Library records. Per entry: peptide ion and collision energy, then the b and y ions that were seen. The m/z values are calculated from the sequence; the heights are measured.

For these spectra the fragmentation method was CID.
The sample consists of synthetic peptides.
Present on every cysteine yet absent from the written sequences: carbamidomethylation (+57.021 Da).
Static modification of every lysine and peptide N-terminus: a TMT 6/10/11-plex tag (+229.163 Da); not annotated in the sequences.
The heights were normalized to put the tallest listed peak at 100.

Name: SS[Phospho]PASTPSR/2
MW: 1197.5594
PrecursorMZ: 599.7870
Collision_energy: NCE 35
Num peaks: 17
175.119 2 y1+
230.629 7 y4++
274.145 1 y5++
317.202 4 b1+
358.190 1 y7++
359.204 9 y3+
460.251 10 y4+
484.201 32 b2+
547.283 11 y5+
581.253 76 b3+
618.321 5 y6+
652.290 8 b4+
715.373 100 y7+
739.323 2 b5+
840.370 1 b6+
882.372 1 y8+
1024.455 3 b8+

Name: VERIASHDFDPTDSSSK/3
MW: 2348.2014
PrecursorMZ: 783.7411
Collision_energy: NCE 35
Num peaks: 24
376.276 3 y1+
376.703 1 y5++
458.281 1 b2+
463.308 2 y2+
475.753 1 y7++
511.801 2 b7++
533.267 1 y8++
550.340 2 y3+
569.314 23 b8++
637.372 14 y4+
642.849 4 b9++
700.362 100 b10++
727.466 1 b4+
732.844 1 y11++
748.888 2 b11++
752.399 18 y5+
798.503 1 b5+
853.446 2 y6+
856.926 16 b13++
950.499 39 y7+
1065.526 2 y8+
1137.621 1 b8+
1212.595 4 y9+
1399.717 2 b10+

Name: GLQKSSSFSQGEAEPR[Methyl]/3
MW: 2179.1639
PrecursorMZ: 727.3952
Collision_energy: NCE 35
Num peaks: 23
286.187 20 y2+
287.192 4 b1+
400.276 1 b2+
443.300 2 b4++
486.267 6 y4+
528.334 1 b3+
530.332 3 b6++
573.848 5 b7++
647.382 6 b8++
648.297 1 y12++
672.331 3 y6+
690.898 3 b9++
754.927 9 b10++
783.438 5 b11++
800.390 2 y7+
826.926 2 y13++
847.959 26 b12++
883.478 19 b13++
887.422 3 y8+
890.955 2 y14++
947.999 100 b14++
996.526 2 b15++
1034.490 1 y9+

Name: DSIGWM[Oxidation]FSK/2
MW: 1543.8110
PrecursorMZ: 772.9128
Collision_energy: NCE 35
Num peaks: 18
345.197 100 b1+
376.276 41 y1+
432.229 58 b2+
463.308 40 y2+
472.249 2 y5++
545.313 89 b3+
600.818 2 y8++
602.335 55 b4+
610.376 62 y3+
757.412 33 y4+
788.414 60 b5+
935.449 35 b6+
943.491 21 y5+
1000.512 80 y6+
1082.518 19 b7+
1113.596 23 y7+
1169.550 22 b8+
1200.628 71 y8+

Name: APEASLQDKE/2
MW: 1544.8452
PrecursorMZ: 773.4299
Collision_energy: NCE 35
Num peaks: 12
301.207 37 b1+
527.303 21 b3+
598.340 9 b4+
623.330 10 y9++
685.372 9 b5+
748.404 12 y4+
798.456 5 b6+
861.488 9 y5+
948.520 18 y6+
1019.557 29 y7+
1148.600 3 y8+
1245.652 100 y9+

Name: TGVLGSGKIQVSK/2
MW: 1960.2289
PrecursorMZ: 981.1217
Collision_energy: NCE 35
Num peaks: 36
331.218 13 b1+
376.276 36 y1+
388.239 29 b2+
463.308 55 y2+
487.308 73 b3+
562.376 36 y3+
579.866 16 b8++
580.892 3 y6++
600.392 56 b4+
609.403 13 y7++
636.408 22 b9++
652.919 9 y8++
657.413 24 b5+
681.429 21 y9++
690.435 43 y4+
700.437 58 b10++
737.971 38 y10++
744.445 28 b6+
749.971 29 b11++
787.506 15 y11++
793.488 24 b12++
801.467 9 b7+
803.519 49 y5+
816.016 69 y12++
1158.725 53 b8+
1160.777 15 y6+
1217.798 43 y7+
1271.809 55 b9+
1304.830 31 y8+
1361.852 100 y9+
1399.867 63 b10+
1474.936 59 y10+
1498.936 47 b11+
1574.004 6 y11+
1585.968 27 b12+
1631.026 20 y12+